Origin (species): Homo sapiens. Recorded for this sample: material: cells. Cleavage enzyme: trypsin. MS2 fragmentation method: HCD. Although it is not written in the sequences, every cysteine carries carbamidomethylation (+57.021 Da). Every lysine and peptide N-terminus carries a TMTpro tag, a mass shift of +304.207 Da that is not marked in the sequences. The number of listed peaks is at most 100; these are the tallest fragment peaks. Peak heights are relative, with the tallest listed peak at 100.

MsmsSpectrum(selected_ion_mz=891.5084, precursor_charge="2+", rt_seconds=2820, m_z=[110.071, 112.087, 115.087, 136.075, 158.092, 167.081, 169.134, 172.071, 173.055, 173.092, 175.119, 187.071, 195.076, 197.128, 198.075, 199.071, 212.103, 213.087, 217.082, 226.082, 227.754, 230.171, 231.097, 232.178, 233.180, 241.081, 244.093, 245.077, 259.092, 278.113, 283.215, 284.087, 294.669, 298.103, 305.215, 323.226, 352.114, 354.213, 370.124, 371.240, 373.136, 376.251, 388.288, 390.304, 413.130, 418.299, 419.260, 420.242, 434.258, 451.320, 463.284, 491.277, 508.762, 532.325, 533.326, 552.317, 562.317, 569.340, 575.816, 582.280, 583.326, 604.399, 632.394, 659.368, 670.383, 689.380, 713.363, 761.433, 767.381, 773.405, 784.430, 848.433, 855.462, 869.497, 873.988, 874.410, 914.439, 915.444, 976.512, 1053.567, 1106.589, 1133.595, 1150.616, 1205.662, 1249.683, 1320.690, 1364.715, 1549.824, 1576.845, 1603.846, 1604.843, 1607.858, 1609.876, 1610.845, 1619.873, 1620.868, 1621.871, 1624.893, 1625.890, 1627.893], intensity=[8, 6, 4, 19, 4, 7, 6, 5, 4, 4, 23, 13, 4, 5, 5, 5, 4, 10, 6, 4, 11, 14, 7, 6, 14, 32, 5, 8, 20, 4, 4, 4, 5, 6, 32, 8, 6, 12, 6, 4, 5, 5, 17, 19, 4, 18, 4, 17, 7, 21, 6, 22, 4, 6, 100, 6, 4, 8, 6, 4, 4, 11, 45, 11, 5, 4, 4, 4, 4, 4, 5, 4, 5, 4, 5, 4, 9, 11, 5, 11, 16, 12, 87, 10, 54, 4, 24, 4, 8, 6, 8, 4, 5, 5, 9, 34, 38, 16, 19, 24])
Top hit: IDVPPTANTPTPVR
Assignment confidence: 99%
Molecular formula: C73[13C]7H133N19[15N]2O24
Intensity explained: 42%
Bond coverage: 10 of 13
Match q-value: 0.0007
Organism: Homo sapiens
Measured neutral mass: 1781.002 Da
Marked peaks:
112.09  imm(R-NH3)
158.09  y1-NH3
175.12  y1
305.22  intact tag
354.21  y3-NH3
371.24  y3
390.30  a1
418.30  b1
533.33  b2
552.32  y5-NH3
569.34  y5
575.82  y11 2+
604.40  a3
632.39  b3
670.38  y6
784.43  y7
855.46  y8
1053.57  y10
1133.60  y11-NH3
1150.62  y11
1249.68  y12
1364.72  y13